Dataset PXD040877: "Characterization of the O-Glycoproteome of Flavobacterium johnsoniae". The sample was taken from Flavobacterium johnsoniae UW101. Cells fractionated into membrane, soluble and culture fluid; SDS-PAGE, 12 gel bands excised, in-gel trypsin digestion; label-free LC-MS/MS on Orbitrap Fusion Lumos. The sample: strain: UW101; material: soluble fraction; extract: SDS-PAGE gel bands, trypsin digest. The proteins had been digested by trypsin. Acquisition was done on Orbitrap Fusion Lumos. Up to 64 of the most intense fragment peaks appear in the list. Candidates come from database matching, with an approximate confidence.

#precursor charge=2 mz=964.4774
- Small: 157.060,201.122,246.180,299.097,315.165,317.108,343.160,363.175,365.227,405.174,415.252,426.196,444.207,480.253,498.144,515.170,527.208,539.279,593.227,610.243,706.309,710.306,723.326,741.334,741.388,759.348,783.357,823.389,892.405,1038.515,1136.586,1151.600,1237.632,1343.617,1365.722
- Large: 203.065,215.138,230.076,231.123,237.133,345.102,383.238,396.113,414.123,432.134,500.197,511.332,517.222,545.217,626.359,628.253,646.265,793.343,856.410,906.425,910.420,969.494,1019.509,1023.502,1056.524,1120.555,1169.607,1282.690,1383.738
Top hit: SDGGDITLISIDDDKHVK
How sure: firm, 99%
Modified residues: none; Bonds covered: 14 of 17; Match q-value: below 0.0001; Protein's organism: Flavobacterium johnsoniae; Neutral mass: 1926.940 Da; Residues the ladder does not order: S1-D2, V17-K18
Matched peaks:
201.122: internal-IS
203.065: b2+
215.138: internal-IT
230.076: internal-DGG
237.133: internal-HV
246.180: y2+
299.097: b4-H2O+
317.108: b4+
343.160: internal-GGDI
345.102: internal-DGGD
365.227: y3-H2O+
383.238: y3+
414.123: b5-H2O+
415.252: internal-TLIS
432.134: b5+
480.253: internal-DKHV
511.332: y4+
517.222: a6+
527.208: b6-H2O+
545.217: b6+
626.359: y5+
628.253: b7-H2O+
646.265: b7+
741.334: b8-H2O+
741.388: y6+
759.348: b8+
856.410: y7+
969.494: y8+
1038.515: y9-H2O+
1056.524: y9+
1151.600: y10-H2O+
1169.607: y10+
1282.690: y11+
1365.722: y12-H2O+
1383.738: y12+